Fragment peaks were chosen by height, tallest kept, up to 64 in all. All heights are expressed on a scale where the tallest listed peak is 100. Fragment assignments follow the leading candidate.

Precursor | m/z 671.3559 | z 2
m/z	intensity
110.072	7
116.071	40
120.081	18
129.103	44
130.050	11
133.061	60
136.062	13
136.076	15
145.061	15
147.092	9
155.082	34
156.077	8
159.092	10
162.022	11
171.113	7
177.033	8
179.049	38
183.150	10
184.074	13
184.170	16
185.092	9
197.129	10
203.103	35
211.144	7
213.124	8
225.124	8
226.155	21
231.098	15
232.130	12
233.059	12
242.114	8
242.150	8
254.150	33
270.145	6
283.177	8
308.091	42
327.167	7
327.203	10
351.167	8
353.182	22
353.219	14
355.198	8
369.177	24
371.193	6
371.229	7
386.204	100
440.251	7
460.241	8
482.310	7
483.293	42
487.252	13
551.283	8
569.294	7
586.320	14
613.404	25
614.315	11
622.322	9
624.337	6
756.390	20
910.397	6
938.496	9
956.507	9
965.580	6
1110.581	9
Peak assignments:
- 133.06: y1
- 232.13: y2
- 386.20: y4
- 487.25: y5
- 756.39: y8
- 130.05: b1
- 371.23: b3
- 586.32: b5
- 956.51: b9
- 1110.58: b11
- 369.18: y4-NH3
- 353.22: b3-H2O
- 440.25: b4-H2O
- 569.29: b5-NH3
- 938.50: b9-H2O
- 254.15: int PGV
- 270.15: int PAT
- 355.20: int TPGV
- 371.19: int PATT
Peptide matches:
1) [Acetyl]-SKLSQPATTPGVN, 98%
PTMs: acetylation on the N-terminus
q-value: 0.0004
Protein: CCAAT/enhancer-binding protein gamma (Cebpg, P53568)
Stretches of unproven order: K2-L3, S4-Q5, P6-T8, P10-G11

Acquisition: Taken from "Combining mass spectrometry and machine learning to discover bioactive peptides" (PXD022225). Organism of origin: Mus musculus. Proteolytic digestion was not part of the sample preparation. Peptide fragmentation: HCD.